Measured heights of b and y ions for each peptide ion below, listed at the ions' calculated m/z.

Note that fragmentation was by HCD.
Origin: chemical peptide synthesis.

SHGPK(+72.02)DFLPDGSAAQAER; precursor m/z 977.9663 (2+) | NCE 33
175.119 24 y1
225.098 41 b2
282.120 18 b3
304.162 3 y2
375.199 4 y3
501.236 3 y10++
503.257 2 y4
574.294 4 y5
691.323 3 b13++
694.315 9 b6
789.385 35 y8
841.384 14 b7
865.921 3 y16++
904.412 6 y9
954.468 13 b8
1001.465 100 y10
1114.549 20 y11
1166.548 3 b10
1223.569 7 b11
1261.617 22 y12
1310.601 9 b12
1376.644 17 y13
1576.760 5 y14
1673.813 10 y15
1730.834 17 y16

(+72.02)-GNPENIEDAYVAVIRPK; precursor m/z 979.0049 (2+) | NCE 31
130.050 3 b1
147.113 59 y1
244.093 27 b2
244.166 48 y2
341.146 100 b3
400.267 17 y3
470.188 39 b4
513.351 6 y4
584.231 6 b5
612.419 20 y5
683.456 36 y6
687.393 18 y12++
697.315 42 b6
744.414 2 y13++
782.525 5 y7
857.462 37 y15++
945.588 8 y8
1016.625 23 y9
1131.652 31 y10
1260.695 69 y11
1373.779 8 y12
1487.822 43 y13
1616.864 6 y14
1713.844 4 b15

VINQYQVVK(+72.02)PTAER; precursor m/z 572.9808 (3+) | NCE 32
175.119 7 y1
213.160 2 b2
287.153 4 y5++
304.162 1 y2
327.203 2 b3
375.199 1 y3
387.211 3 y6++
436.745 1 y7++
455.261 1 b4
476.246 3 y4
550.309 1 y9++
573.299 100 y5
618.325 2 b5
746.383 8 b6
773.415 4 y6
872.484 2 y7
944.520 1 b8
971.552 1 y8
1262.674 1 y10
1342.737 1 b11